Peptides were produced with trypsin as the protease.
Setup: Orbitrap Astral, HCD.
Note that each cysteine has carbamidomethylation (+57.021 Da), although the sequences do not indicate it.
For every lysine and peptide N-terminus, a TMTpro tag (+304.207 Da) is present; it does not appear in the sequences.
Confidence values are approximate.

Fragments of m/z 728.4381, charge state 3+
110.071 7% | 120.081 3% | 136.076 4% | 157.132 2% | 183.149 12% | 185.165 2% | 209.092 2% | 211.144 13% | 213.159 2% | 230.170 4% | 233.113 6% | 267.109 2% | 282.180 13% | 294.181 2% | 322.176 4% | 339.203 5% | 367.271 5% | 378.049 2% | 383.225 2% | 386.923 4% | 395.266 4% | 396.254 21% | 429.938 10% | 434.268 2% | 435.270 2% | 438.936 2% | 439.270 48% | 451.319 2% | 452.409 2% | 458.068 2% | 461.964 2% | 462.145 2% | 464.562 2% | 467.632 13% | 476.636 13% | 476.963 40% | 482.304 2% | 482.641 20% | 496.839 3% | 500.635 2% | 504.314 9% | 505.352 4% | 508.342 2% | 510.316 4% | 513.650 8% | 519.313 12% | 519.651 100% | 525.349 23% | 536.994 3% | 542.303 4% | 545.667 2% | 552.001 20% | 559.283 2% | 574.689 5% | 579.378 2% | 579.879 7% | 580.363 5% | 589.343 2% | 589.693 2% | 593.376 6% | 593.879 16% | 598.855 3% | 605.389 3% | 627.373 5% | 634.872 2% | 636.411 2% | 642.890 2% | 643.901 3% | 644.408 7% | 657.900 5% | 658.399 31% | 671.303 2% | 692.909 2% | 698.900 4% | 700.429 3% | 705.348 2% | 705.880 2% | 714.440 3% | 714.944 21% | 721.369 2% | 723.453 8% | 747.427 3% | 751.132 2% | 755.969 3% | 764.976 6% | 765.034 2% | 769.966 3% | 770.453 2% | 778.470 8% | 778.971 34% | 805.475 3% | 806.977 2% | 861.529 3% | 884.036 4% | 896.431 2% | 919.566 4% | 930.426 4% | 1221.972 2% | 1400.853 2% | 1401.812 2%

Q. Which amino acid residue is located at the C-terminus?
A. That is aspartate (D).

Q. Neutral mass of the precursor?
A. Subtract 1.00728 from the m/z and multiply the result by 3: 2182.292 Da.

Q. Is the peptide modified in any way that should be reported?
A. None to report.

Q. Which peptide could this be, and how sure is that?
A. KLAAGHELQPLAIVD - near certain, 99%

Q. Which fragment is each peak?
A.
233.113  y2
627.373  y6
496.839  b4++
525.349  b5++
593.879  b6++
658.399  b7++
714.944  b8++
778.971  b9++
884.036  b11++
919.566  b12++
769.966  b9-H2O++
770.453  b9-NH3++
282.180  PLA internal
339.203  LQP internal
395.266  PLAI internal
110.071  immonium H

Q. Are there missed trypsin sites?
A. 1 found, after K1.

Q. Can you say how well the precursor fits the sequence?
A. The theoretical value, m/z 728.4396, yields a relative error of -2.1 ppm.